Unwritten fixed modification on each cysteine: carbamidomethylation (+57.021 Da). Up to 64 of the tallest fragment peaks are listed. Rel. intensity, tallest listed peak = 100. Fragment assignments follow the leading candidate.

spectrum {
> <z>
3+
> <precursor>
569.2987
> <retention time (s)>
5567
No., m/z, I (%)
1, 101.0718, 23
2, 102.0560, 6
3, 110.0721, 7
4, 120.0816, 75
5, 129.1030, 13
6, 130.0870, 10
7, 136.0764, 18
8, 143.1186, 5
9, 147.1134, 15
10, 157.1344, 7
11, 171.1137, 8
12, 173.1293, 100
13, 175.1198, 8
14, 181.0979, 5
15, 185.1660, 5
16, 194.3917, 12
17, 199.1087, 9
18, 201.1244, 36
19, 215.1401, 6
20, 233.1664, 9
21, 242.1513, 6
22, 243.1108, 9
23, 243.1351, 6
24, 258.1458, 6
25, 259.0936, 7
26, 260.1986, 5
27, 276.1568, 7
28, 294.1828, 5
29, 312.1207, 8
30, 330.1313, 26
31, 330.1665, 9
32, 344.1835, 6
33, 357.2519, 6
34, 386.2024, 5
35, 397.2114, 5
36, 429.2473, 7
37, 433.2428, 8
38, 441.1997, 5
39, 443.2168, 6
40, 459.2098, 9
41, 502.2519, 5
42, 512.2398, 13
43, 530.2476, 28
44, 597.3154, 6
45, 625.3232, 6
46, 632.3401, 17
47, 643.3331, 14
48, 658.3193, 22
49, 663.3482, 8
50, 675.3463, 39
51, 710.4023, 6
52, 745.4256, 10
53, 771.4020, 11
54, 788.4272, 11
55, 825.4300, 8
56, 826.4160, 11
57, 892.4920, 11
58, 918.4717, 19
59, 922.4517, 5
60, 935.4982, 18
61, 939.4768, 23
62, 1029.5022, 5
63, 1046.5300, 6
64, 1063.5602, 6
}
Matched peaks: 147.1134 y(1) +K | 276.1568 y(2) +E | 433.2428 y(3) +R(cit) | 675.3463 y(5) +NQ | 788.4272 y(6) +I | 935.4982 y(7) +F | 1063.5602 y(8) +Q | 201.1244 b(2) +SL | 330.1665 b(3) +E | 459.2098 b(4) +E | 530.2476 b(5) +A | 643.3331 b(6) +I | 129.1030 y(1)-H2O | 130.0870 y(1)-NH3 | 258.1458 y(2)-H2O | 658.3193 y(5)-NH3 | 386.2024 y(6)-NH3++ | 1046.5300 y(8)-NH3 | 441.1997 b(4)-H2O | 512.2398 b(5)-H2O | 625.3232 b(6)-H2O | 173.1293 a(2) | 502.2519 a(5) | 215.1401 int(LE-CO) | 242.1513 int(IQ) | 243.1108 int(NQ) | 243.1351 int(LE) | 259.0936 int(EE) | 312.1207 int(EEA-H2O) | 330.1313 int(EEA) | 443.2168 int(LEEA) | 101.0718 imm. Q | 102.0560 imm. E | 120.0816 imm. F
Candidate sequences:
1. SLEEAIQFINQR(cit)EK - 0.90
2. SLEEAIQFINQ(deam)REK - 0.05
Modified residues: citrullination on R12 | Monoisotopic mass: 1704.8683 Da | Matched intensity: 68% | Protein match: Aldehyde dehydrogenase, dimeric NADP-preferring (ALDH3A1, P30838) | Position in protein: 347-360 | Organism: Homo sapiens | Precursor neutral mass: 1704.874 Da | Order not fixed by the main ion series: S1-L2, N10-Q11

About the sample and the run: Taxon: Homo sapiens. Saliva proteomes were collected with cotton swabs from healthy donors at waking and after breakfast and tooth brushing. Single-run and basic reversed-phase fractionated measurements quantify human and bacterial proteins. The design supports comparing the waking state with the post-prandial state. Sample conditions: material: saliva; clinical group: healthy. Cleavage enzyme: trypsin. The fragments were produced by HCD.